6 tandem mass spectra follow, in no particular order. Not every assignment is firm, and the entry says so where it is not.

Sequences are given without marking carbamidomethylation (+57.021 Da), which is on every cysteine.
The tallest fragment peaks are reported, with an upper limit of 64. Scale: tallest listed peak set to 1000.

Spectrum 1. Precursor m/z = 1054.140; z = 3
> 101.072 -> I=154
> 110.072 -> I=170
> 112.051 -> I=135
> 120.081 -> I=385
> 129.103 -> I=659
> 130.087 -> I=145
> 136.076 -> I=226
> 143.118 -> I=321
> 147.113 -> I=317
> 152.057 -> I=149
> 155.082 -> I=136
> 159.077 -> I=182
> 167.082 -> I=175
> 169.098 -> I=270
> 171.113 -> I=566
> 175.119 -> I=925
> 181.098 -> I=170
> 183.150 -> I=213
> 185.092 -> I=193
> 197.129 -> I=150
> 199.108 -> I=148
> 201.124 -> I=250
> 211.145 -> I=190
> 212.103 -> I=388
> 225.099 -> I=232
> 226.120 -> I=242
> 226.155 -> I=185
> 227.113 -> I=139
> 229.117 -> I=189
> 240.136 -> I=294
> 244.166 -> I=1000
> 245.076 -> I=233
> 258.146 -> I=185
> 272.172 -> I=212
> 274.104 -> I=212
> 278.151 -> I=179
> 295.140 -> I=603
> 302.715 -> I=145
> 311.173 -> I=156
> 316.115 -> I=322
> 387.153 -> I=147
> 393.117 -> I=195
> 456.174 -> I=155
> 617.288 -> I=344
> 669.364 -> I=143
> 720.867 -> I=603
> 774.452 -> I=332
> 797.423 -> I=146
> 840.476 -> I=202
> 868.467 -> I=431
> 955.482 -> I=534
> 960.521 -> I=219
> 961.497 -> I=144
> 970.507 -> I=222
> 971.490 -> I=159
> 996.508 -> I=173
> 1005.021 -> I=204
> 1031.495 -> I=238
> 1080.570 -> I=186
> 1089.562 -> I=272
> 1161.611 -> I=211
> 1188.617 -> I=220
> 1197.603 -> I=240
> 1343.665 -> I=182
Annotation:
147.113	y1 +K
244.166	y2 +P
1343.665	y12
720.867	y13²⁺ +P
669.364	b7
797.423	b9 +GA
868.467	b10 +A
129.103	y1-H2O
130.087	y1-NH3
226.155	y2-H2O
227.113	b2-NH3
226.120	b5-H2O²⁺
101.072	imm(Q)
Call: SRPGASLGAAPDS[Phospho]DDENPPTESQLSEDLPK - possible
Observed mass: 3159.398 Da

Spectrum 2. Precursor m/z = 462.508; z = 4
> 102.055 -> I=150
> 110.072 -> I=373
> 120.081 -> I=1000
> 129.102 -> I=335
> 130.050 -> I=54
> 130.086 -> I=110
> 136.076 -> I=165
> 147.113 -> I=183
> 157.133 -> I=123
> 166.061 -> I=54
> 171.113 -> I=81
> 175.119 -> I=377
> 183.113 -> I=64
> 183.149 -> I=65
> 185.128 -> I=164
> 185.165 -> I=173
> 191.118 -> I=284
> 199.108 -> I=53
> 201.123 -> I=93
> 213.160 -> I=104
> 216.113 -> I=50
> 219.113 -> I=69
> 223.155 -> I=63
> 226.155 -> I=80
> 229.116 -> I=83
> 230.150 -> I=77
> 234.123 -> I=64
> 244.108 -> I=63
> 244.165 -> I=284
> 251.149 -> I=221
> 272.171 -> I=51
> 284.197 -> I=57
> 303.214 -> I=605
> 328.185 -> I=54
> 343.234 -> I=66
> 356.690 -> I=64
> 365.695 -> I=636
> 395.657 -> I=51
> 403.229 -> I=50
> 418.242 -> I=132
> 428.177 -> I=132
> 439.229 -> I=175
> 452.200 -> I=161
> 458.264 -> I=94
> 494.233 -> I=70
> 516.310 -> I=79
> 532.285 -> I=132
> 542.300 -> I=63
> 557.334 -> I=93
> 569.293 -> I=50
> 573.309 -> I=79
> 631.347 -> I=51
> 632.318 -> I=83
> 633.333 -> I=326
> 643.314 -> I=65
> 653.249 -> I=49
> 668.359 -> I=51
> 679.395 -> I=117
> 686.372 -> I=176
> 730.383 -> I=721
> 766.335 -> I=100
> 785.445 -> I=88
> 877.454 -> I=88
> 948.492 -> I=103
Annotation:
175.119	y1 +R
303.214	y2 +K
418.242	y3 +D
532.285	y4 +N
633.333	y5 +T
730.383	y6 +P
365.695	y6²⁺
877.454	y7 +F
439.229	y7²⁺
948.492	y8 +A
230.150	b2 +TK
343.234	b3 +I
458.264	b4 +D
557.334	b5 +V
686.372	b6 +E
785.445	b7 +V
356.690	y6-H2O²⁺
668.359	b6-H2O
157.133	int IA-CO
171.113	int PT-CO
185.128	int IA
185.165	int VI-CO
191.118	int AF-CO
199.108	int PT
213.160	int VI
219.113	int AF
284.197	int VIA
328.185	int IDV
428.177	int PTND
102.055	imm(E)
120.081	imm(F)
Call: TKIDVEVIAFPTNDKR via the M+1 peak - confident
Mods: none; Bonds covered: 14 of 15; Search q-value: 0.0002; Organism: Neurospora crassa; Observed mass: 1846.003 Da (M+1 peak)

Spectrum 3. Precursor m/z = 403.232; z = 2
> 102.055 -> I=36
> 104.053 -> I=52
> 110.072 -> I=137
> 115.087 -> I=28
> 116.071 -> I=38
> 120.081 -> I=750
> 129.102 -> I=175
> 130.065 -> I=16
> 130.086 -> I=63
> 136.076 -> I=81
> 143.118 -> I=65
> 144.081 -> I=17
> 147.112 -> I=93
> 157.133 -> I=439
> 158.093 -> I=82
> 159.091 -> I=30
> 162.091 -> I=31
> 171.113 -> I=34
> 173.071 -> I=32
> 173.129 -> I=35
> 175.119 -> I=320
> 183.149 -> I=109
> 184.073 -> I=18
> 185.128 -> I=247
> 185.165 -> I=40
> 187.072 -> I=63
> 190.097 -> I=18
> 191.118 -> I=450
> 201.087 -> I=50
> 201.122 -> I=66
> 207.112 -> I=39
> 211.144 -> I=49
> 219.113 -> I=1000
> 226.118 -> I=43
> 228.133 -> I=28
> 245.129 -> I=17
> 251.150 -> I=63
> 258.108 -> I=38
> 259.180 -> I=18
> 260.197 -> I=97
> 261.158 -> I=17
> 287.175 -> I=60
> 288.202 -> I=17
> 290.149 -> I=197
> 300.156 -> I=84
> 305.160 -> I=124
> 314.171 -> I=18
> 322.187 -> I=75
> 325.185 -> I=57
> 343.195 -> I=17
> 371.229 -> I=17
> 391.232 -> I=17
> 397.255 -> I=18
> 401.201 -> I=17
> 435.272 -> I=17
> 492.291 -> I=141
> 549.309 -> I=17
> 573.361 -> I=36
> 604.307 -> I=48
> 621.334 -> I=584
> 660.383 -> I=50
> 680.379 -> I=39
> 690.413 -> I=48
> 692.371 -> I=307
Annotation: no assignments
Call: not identified
Observed mass: 804.449 Da

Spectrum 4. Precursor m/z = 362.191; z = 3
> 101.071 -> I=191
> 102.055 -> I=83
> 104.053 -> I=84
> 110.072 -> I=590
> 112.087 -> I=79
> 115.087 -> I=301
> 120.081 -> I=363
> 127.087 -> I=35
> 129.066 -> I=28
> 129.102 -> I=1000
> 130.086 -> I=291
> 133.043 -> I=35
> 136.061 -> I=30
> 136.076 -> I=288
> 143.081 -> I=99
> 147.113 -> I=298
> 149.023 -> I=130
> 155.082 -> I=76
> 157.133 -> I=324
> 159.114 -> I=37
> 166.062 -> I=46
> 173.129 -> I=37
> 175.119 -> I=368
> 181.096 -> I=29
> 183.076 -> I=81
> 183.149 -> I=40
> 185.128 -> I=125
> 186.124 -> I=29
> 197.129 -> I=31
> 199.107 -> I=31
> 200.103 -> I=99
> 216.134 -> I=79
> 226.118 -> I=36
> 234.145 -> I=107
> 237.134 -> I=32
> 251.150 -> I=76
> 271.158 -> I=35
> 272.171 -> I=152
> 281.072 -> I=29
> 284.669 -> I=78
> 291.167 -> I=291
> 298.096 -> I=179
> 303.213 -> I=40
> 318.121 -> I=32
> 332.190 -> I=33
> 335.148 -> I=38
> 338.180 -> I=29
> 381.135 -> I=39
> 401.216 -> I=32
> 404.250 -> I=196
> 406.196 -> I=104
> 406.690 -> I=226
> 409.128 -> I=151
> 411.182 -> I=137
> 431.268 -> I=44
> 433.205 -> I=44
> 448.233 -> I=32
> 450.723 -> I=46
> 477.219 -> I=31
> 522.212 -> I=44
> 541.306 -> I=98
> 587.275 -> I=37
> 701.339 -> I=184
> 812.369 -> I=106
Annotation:
147.113	y1 +K
234.145	y2 +S
291.167	y3 +G
404.250	y4 +I
541.306	y5 +H
271.158	y5²⁺
701.339	y6 +C
450.723	y8²⁺ +AQ
185.128	b2 +LA
129.102	y1-H2O
130.086	y1-NH3
216.134	y2-H2O
812.369	y7-NH3
406.196	y7-H2O²⁺
406.690	y7-NH3²⁺
157.133	a2
411.182	int CHI
101.071	imm(Q)
110.072	imm(H)
133.043	imm(C(cam))
Call: LAAQCHIGSK - confident
Mods: only the fixed ones; Bonds covered: 7 of 9; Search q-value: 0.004; Organism: Neurospora crassa; Observed mass: 1083.551 Da

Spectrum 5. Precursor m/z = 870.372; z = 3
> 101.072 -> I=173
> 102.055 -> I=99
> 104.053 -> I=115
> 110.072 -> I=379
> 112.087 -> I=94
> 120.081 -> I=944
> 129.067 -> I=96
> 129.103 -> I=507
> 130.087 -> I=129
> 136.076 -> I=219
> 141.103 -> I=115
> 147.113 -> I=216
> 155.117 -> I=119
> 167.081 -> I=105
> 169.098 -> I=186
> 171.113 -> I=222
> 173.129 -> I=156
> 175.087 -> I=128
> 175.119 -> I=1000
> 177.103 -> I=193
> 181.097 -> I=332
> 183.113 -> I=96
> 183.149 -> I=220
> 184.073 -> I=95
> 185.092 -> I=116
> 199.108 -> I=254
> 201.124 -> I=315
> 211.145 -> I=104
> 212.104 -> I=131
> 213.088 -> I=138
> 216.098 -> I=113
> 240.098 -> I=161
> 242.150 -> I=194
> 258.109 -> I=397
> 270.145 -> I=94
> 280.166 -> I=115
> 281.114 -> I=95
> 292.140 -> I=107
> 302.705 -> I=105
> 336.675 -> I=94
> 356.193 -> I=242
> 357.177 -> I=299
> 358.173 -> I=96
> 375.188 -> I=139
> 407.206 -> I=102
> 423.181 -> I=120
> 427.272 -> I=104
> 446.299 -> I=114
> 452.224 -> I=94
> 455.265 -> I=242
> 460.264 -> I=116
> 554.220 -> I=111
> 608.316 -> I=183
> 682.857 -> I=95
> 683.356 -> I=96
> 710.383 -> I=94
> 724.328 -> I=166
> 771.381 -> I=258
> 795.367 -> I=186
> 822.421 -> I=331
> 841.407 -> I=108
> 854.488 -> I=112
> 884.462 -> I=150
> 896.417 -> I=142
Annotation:
175.119	y1 +R
407.206	y3 +MT
724.328	y6 +STE
795.367	y7 +A
896.417	y8 +T
375.188	b4
258.109	b3-H2O
357.177	b4-H2O
292.140	int PGH
423.181	int PGHM
554.220	int PGHMM
102.055	imm(E)
104.053	imm(M)
110.072	imm(H)
112.087	imm(R-NH3)
Call: SSTVIPGHMMSS[Phospho]IGDMTASTEMTR via the M+2 peak - possible or SSTVIPGHMMS[Phospho]SIGDMTASTEMTR via the M+2 peak - unlikely
Same sequence; the site is what is uncertain.
Organism: Neurospora crassa; Observed mass: 2608.094 Da (M+2 peak)

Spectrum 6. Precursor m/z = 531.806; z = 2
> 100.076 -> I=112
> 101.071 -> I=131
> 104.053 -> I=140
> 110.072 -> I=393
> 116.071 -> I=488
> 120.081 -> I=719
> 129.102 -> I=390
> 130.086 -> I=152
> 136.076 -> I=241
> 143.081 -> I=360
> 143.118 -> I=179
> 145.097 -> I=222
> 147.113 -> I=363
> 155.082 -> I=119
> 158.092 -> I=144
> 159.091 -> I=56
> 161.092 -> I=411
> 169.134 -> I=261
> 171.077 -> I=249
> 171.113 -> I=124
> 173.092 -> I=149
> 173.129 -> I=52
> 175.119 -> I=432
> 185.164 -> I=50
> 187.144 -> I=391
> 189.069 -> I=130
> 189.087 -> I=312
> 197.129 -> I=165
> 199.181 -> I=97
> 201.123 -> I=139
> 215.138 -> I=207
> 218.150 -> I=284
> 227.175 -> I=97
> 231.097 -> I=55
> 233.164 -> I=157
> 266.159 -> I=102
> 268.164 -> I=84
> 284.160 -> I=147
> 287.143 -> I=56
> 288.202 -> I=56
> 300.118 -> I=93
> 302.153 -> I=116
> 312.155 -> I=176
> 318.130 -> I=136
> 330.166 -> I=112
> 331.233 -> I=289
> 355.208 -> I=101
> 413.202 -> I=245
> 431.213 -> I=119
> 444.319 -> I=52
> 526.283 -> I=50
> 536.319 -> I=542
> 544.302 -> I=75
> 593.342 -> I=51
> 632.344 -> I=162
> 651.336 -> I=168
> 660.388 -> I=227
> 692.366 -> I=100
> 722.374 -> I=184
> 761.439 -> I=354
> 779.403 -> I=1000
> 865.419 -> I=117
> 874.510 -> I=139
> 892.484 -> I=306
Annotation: no assignments
Call: no confident match
Observed mass: 1061.597 Da

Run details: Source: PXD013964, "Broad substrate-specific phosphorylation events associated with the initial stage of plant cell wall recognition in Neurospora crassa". The sample material stems from Neurospora crassa. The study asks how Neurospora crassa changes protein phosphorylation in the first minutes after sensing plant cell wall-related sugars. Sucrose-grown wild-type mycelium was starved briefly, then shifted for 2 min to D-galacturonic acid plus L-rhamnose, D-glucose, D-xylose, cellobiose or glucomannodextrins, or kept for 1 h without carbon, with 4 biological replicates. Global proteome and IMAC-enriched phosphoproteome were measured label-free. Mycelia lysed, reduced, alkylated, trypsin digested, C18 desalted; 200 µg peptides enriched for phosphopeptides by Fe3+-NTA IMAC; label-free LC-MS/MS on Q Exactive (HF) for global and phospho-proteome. Digestion protease: trypsin.